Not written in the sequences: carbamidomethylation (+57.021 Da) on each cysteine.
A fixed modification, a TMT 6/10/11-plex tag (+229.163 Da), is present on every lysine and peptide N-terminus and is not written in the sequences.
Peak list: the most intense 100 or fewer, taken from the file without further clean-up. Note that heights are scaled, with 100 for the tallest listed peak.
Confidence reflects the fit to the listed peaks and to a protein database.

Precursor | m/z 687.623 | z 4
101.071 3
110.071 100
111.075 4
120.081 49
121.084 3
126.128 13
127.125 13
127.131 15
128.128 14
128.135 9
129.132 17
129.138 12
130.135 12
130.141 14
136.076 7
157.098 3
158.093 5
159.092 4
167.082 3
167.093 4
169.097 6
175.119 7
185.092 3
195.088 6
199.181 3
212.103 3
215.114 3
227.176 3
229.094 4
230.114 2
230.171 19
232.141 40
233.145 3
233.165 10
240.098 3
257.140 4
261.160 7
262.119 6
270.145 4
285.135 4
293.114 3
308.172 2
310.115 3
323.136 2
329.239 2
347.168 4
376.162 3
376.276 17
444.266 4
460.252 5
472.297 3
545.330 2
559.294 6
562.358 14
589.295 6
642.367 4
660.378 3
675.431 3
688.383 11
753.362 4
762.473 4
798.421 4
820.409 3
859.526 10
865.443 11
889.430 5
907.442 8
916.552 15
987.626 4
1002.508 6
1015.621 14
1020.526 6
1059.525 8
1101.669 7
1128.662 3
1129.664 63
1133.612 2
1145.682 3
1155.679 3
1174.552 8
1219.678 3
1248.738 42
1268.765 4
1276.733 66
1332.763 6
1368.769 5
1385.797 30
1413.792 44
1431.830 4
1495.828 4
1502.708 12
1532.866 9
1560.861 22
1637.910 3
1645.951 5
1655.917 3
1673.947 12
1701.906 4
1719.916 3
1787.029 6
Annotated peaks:
* 376.276 = y1 +K
* 562.358 = y2 +W
* 762.473 = y4 +SL
* 859.526 = y5 +P
* 1128.662 = y8 +PAT
* 472.297 = b2 +IE
* 660.378 = b4 +TS
* 820.409 = b5 +C
* 907.442 = b6 +S
* 1020.526 = b7 +L
* 1133.612 = b8 +L
* 545.330 = y2-NH3
* 642.367 = b4-H2O
* 889.430 = b6-H2O
* 1002.508 = b7-H2O
* 101.071 = Q immonium
* 159.092 = W immonium
* 230.171 = whole tag
* 126.128 = reporter
* 127.125 = reporter
* 127.131 = reporter
* 128.128 = reporter
* 128.135 = reporter
* 129.132 = reporter
* 129.138 = reporter
* 130.135 = reporter
* 130.141 = reporter
Hits:
#1 IETSCSLLEQTQPATPSLWK (90%)
Modifications: only the fixed ones
Elemental formula: C116[13C]8H201N27[15N]2O38S
Calculated mass: 2746.4617 Da
Intensity explained: 23%
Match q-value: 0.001
Protein match: Nibrin (NBN, O60934)
Position in protein: 483-502
Organism: Homo sapiens
Measured neutral mass: 2746.463 Da

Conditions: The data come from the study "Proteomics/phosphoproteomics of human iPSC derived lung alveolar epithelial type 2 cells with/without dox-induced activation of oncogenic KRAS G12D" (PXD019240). Species sampled: Homo sapiens. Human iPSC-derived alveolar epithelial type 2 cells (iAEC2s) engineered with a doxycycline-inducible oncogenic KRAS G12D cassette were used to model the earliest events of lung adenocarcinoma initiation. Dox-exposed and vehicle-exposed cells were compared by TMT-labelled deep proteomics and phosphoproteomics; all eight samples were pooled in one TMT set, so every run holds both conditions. Sample details: strain: iPSC line with NKX2-1 GFP and SFTPC tdTomato reporters; material: iPSC-derived alveolar epithelial type 2 cells; genotype: doxycycline-inducible KRAS G12D in AAVS1; extract: whole proteome; tmt mix: doxycycline vs vehicle. Protein cleavage by trypsin. MS/MS acquired on Q Exactive HF-X. The software merged each recognised isotope cluster into one peak at charge 1.